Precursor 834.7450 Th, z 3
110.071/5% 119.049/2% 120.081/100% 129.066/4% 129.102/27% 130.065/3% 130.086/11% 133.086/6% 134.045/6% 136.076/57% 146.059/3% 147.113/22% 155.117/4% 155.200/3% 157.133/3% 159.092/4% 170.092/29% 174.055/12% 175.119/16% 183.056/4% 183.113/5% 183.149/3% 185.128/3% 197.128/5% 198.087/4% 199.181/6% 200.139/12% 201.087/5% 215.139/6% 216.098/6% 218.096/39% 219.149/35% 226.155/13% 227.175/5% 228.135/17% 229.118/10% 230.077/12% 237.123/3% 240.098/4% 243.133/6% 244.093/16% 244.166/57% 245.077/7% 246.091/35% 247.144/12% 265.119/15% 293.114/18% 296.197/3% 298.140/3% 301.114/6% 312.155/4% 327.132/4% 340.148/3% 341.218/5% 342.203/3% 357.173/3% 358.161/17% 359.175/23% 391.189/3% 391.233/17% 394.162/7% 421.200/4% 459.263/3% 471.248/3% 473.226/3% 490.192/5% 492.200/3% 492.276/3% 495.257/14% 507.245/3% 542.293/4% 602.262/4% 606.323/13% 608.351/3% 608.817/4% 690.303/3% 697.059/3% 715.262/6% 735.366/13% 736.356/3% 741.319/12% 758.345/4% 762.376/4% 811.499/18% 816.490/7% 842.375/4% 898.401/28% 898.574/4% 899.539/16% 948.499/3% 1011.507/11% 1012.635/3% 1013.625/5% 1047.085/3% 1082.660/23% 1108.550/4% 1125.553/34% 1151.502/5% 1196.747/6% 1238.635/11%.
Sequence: NMINEGVTYEILNLYENTFPK (99%)
Formula: C113H172N26O36S
Calculated mass: 2501.2148 Da
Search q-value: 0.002
Order not fixed by the main ion series: N1-M2, N4-E5, G6-V7, T8-E10, L14-Y15
Identified fragments: 120.081: immonium F | 129.102: y1-H2O | 130.086: y1-NH3 | 136.076: immonium Y | 147.113: y1 | 198.087: NT-H2O internal | 199.181: IL-CO internal | 200.139: IN-CO internal | 215.139: EI-CO internal | 216.098: NT internal | 218.096: a2 | 226.155: y2-H2O | 227.175: IL internal | 228.135: IN internal | 237.123: TY-CO internal | 243.133: EI internal | 244.093: NE internal | 244.166: y2 | 246.091: b2 | 265.119: TY internal | 293.114: YE internal | 301.114: NEG internal | 341.218: ILN internal | 357.173: INE internal | 359.175: b3 | 391.233: y3 | 394.162: TYE internal | 492.276: y4 | 507.245: TYEI internal | 602.262: b5 | 606.323: y5 | 735.366: y6 | 741.319: b7-NH3 | 758.345: b7 | 842.375: b8-NH3 | 1011.507: y8 | 1125.553: y9 | 1151.502: b10 | 1238.635: y10

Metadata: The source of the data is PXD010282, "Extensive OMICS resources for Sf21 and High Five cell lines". The study covers Spodoptera frugiperda and Trichoplusia ni. Experimental condition: strain: Sf21; material: cells; extract: tryptic peptides, high pH reversed-phase prefractionated; method: MaxQuant Andromeda peak list, HCD FTMS. Peptides were produced with trypsin as the protease. Processing: isotope clusters collapsed and converted to charge 1; other peaks left as measured.